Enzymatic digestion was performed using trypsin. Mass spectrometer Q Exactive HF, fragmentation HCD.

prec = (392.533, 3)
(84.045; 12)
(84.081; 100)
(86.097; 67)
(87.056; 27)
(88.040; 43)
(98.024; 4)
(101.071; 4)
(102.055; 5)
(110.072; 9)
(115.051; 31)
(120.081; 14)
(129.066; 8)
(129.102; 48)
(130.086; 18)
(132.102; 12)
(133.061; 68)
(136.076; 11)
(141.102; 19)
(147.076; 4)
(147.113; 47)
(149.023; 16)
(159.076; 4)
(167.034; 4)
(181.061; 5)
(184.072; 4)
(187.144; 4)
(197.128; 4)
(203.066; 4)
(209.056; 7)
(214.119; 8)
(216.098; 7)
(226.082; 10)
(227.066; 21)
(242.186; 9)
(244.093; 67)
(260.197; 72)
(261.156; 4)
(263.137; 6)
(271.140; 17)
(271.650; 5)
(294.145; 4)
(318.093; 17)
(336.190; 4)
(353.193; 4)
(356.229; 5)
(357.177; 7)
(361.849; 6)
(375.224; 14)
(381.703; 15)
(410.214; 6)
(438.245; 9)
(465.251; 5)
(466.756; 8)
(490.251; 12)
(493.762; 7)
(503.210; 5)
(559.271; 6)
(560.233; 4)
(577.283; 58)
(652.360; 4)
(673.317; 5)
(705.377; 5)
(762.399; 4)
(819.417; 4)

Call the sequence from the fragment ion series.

The precursor ion (m/z 392.533, charge 3+) has a neutral mass of 1174.577 Da.

y series, C-terminal end first, starting from the mass of water plus a proton (19.018):
y1 147.113: +128.095 = K
y2 260.197: +113.084 = L/I
y3 375.224: +115.027 = D
y4 490.251: +115.027 = D
y5 577.283: +87.032 = S
y? 819.417: +242.134 = a gap that fits E + L/I, or K + N (order open)
Difference between MH+ and the last y ion: 356.17 = a gap that fits C(+125.05) + K (order open)

b ladder (N-terminus first), start = proton (1.007):
b2 244.093: +243.086 = a gap that fits D + Q, or E + N, or G + W (order open)
b3 357.177: +113.084 = L/I

Partial sequence: <243.086>L<242.134>SDDLK. I and L are not distinguished.

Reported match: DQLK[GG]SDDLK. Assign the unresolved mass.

DQ weighs 243.086, for the gap of 243.086.
K[GG] weighs 242.138, for the gap of 242.134.
Peptide mass: 1174.583 Da (calculated).

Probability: 90%
Assigned peaks:
84.045  Imm-Q-17
84.081  Imm-K-17
86.097  Imm-L/I
88.040  a1
101.071  Imm-Q
129.102  y1-18
130.086  y1-17
147.113  y1
203.066  internal SD
216.098  a2
226.082  b2-18
227.066  b2-17
242.186  y2-18
244.093  b2
260.197  y2
318.093  internal SDD
356.229  internal LK[GG]
357.177  b3
375.224  y3
410.214  y6^2
466.756  y7^2
490.251  y4
559.271  y5-18
560.233  internal K[GG]SDD
577.283  y5
819.417  y6